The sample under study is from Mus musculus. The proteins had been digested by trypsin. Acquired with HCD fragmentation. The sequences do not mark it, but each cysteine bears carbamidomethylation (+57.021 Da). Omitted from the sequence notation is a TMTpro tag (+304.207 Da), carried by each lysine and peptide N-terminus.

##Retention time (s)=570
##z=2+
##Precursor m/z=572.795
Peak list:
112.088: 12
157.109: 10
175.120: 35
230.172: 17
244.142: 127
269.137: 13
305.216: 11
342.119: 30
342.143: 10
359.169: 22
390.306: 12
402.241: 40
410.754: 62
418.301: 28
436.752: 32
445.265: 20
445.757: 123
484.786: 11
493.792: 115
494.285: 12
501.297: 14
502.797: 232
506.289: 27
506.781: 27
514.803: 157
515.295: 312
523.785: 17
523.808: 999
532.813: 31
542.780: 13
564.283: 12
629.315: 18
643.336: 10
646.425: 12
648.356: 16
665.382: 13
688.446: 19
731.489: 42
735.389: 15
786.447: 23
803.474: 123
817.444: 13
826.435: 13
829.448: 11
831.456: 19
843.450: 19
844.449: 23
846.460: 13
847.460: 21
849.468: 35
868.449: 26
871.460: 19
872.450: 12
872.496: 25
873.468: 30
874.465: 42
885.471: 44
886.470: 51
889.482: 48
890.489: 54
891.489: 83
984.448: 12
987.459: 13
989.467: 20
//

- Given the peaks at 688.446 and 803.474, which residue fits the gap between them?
  The distance between the peaks is 115.028, which fits the residue mass of aspartate (D), 115.027.

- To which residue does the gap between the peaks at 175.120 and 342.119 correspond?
  For a gap of 166.999, the match is serine (S) with phosphorylation, with residue mass 166.998.

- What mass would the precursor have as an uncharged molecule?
  By the relation M = (m/z − 1.00728) × 2, M is 1143.575 Da.

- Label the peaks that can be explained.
  175.12 y1, 342.12 y2, 418.30 b1, 688.45 b4, 803.47 b5, 402.24 b5²⁺, 157.11 y1-H2O, 244.14 y2-H3PO4, 359.17 y3-H3PO4, 629.32 y6-H3PO4, 786.45 b5-NH3, 872.50 b6-H3PO4, 436.75 b6-H3PO4²⁺, 390.31 a1, 523.81 precursor-H3PO4²⁺, 564.28 precursor-NH3²⁺, 112.09 R-NH3 immonium, 305.22 cleaved tag

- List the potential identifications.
  LGGRDS(+79.97)R, 95%

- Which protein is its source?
  Isoform 4 of Myelin basic protein (Mbp, P04370-4), residues 181 to 187; the same sequence is also encoded elsewhere (other genes: 1).